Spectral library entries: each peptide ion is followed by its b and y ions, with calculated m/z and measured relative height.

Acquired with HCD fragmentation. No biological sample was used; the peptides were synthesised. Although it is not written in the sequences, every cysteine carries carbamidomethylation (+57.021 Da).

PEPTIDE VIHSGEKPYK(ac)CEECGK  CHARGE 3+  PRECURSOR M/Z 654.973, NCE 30
[
147.113  7.3 = y1
204.134  10.9 = y2
213.160  7.3 = b2
350.219  36.4 = b3
364.165  14.6 = y3
437.251  3.6 = b4
493.208  7.3 = y4
606.755  18.2 = y9++
623.315  1.8 = b6
670.802  10.9 = y10++
751.410  1.8 = b7
763.834  25.5 = y12++
782.281  18.2 = y6
800.377  1.8 = b13++
807.350  100.0 = y13++
875.880  58.2 = y14++
952.386  10.9 = y7
1115.450  5.5 = y8
1212.502  29.1 = y9
]

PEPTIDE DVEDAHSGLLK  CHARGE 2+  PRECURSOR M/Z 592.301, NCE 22
[
147.113  27.0 = y1
215.103  57.0 = b2
260.197  13.0 = y2
344.145  15.0 = b3
363.219  4.0 = y7++
373.281  2.0 = y3
420.732  9.0 = y8++
430.302  6.0 = y4
459.172  13.0 = b4
485.254  100.0 = y9++
517.334  20.0 = y5
530.209  9.0 = b5
534.788  35.0 = y10++
654.393  22.0 = y6
667.268  10.0 = b6
725.430  13.0 = y7
754.300  3.0 = b7
840.457  22.0 = y8
924.406  10.0 = b9
969.500  32.0 = y9
1037.490  14.0 = b10
]

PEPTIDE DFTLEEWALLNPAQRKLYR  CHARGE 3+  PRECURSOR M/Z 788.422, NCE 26
[
175.119  2.0 = y1
263.103  32.0 = b2
364.150  42.0 = b3
477.234  8.0 = b4
516.309  12.0 = y8++
573.331  22.0 = y9++
606.277  9.0 = b5
629.873  25.0 = y10++
686.415  34.0 = y11++
721.933  60.0 = y12++
735.320  7.0 = b6
814.973  74.0 = y13++
879.494  72.0 = y14++
921.399  4.0 = b7
944.015  100.0 = y15++
1000.557  54.0 = y16++
1051.081  56.0 = y17++
1105.520  2.0 = b9
]

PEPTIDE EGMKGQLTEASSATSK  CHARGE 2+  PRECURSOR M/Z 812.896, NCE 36
[
147.113  43.0 = y1
187.071  28.0 = b2
234.145  58.0 = y2
335.193  46.0 = y3
406.230  26.0 = y4
493.262  48.0 = y5
503.228  13.0 = b5
580.294  42.0 = y6
631.287  24.0 = b6
651.331  45.0 = y7
654.344  51.0 = y13++
744.371  11.0 = b7
780.373  33.0 = y8
881.421  81.0 = y9
994.505  45.0 = y10
1122.564  11.0 = y11
1179.585  100.0 = y12
]

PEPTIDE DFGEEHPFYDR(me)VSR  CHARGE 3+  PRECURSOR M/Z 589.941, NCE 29
[
175.119  6.0 = y1
263.103  10.0 = b2
266.172  6.0 = y4++
320.124  6.0 = b3
449.167  2.0 = b4
478.751  1.0 = y7++
527.277  46.0 = y8++
531.336  2.0 = y4
595.807  30.0 = y9++
660.328  26.0 = y10++
715.268  4.0 = b6
724.849  13.0 = y11++
753.360  100.0 = y12++
826.894  5.0 = y13++
]

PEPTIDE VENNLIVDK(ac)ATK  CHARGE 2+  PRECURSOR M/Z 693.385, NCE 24
[
147.113  6.0 = y1
229.118  20.0 = b2
248.160  5.0 = y2
319.198  5.0 = y3
343.161  9.0 = b3
457.204  10.0 = b4
489.303  6.0 = y4
570.288  29.0 = b5
579.330  11.0 = y10++
604.330  27.0 = y5
643.851  7.0 = y11++
683.372  11.0 = b6
703.398  72.0 = y6
782.441  2.0 = b7
816.483  100.0 = y7
897.468  2.0 = b8
929.567  27.0 = y8
1043.609  14.0 = y9
1067.573  1.0 = b9
1157.652  29.0 = y10
]

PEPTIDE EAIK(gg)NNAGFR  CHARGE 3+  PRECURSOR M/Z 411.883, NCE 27
[
175.119  14.0 = y1
201.087  5.0 = b2
225.627  2.0 = y4++
322.187  14.0 = y2
379.209  100.0 = y3
450.246  34.0 = y4
460.738  7.0 = y7++
517.281  6.0 = y8++
564.289  13.0 = y5
678.332  13.0 = y6
920.470  2.0 = y7
]

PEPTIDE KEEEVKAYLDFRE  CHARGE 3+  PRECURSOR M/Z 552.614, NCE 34
[
148.060  14.3 = y1
258.145  7.8 = b2
304.162  3.9 = y2
387.187  3.9 = b3
407.719  10.4 = b7++
421.706  2.6 = y6++
451.230  100.0 = y3
489.251  6.5 = b8++
516.230  9.1 = b4
521.272  13.0 = y8++
566.257  49.3 = y4
570.806  7.8 = y9++
603.306  5.2 = b10++
615.298  20.8 = b5
635.327  3.9 = y10++
679.341  44.2 = y5
699.849  13.0 = y11++
743.393  7.8 = b6
764.370  18.2 = y12++
814.430  3.9 = b7
842.404  37.7 = y6
913.441  36.4 = y7
1041.536  7.8 = y8
]

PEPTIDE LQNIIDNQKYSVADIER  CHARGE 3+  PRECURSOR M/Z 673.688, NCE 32
[
175.119  22.0 = y1
242.150  60.0 = b2
304.162  5.0 = y2
356.193  32.0 = b3
417.246  30.0 = y3
469.277  15.0 = b4
532.273  27.0 = y4
603.310  64.0 = y5
702.378  41.0 = y6
719.352  15.0 = y12++
775.894  6.0 = y13++
789.410  100.0 = y7
832.436  7.0 = y14++
889.458  19.0 = y15++
952.473  93.0 = y8
953.487  45.0 = y16++
1437.697  20.0 = y12
1550.781  5.0 = y13
]

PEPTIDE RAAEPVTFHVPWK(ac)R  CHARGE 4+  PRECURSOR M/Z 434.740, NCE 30
[
175.119  7.0 = y1
228.146  6.0 = b2
263.143  3.0 = b5++
299.183  41.0 = b3
314.682  12.0 = y4++
345.224  3.0 = y2
428.225  87.0 = b4
432.746  15.0 = y6++
506.280  4.0 = y7++
525.278  17.0 = b5
531.304  7.0 = y3
556.804  17.0 = y8++
606.338  5.0 = y9++
624.346  2.0 = b6
628.357  100.0 = y4
654.864  7.0 = y10++
727.425  23.0 = y5
864.484  9.0 = y6
872.462  2.0 = b8
1011.552  2.0 = y7
1112.600  1.0 = y8
]

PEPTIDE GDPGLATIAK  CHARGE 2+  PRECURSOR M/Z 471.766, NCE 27
[
147.113  1.0 = y1
173.056  3.0 = b2
218.150  2.0 = y2
385.742  100.0 = y8++
432.282  1.0 = y4
503.319  4.0 = y5
616.403  2.0 = y6
673.424  6.0 = y7
770.477  5.0 = y8
]

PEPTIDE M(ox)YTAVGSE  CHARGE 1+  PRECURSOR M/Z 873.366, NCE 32
[
148.060  8.0 = y1
292.114  12.0 = y3
311.106  100.0 = b2
391.182  12.0 = y4
412.154  62.0 = b3
483.191  46.0 = b4
582.259  14.0 = b5
]

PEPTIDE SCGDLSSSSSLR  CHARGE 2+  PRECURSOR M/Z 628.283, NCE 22
[
175.119  7.0 = y1
248.070  75.0 = b2
288.203  3.0 = y2
305.091  10.0 = b3
375.235  6.0 = y3
420.118  32.0 = b4
462.267  11.0 = y4
533.202  34.0 = b5
549.299  19.0 = y5
584.767  20.0 = y11++
620.234  15.0 = b6
636.331  50.0 = y6
707.266  4.0 = b7
723.363  98.0 = y7
794.299  3.0 = b8
836.447  29.0 = y8
881.331  2.0 = b9
951.474  13.0 = y9
1008.496  100.0 = y10
1081.447  1.0 = b11
]